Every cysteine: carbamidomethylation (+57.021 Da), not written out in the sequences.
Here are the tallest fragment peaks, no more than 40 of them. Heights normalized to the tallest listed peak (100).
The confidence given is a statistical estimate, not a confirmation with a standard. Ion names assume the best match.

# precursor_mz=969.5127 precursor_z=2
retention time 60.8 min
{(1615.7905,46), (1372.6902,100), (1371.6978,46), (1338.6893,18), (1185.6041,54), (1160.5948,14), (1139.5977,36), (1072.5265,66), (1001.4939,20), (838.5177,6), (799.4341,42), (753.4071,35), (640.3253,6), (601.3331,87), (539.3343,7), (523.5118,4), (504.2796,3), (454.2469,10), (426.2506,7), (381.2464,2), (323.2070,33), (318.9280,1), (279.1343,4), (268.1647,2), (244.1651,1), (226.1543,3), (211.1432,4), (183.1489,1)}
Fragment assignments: 183.1489 a2 | 211.1432 b2 | 226.1543 int(PK) | 268.1647 int(PIG) | 279.1343 y2 | 323.2070 int(PPK) | 381.2464 b4 | 454.2469 int(PIGW) | 504.2796 y4 | 601.3331 y5 | 640.3253 int(PIGWW) | 753.4071 b6 | 799.4341 y7 | 1001.4939 y9 | 1072.5265 y10 | 1139.5977 b10 | 1185.6041 y11 | 1371.6978 y12
Interpretation: IPIGWWIASDPTPPKPY (0.99)
Molecular formula: C96H136N20O23 | Theoretical neutral mass: 1937.0087 Da | Precursor mass error: +1.1 ppm | Intensity explained: 69% | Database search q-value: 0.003 | Specificity: one end was not made by the enzyme

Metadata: The digest was prepared with trypsin. Data acquired on Q Exactive.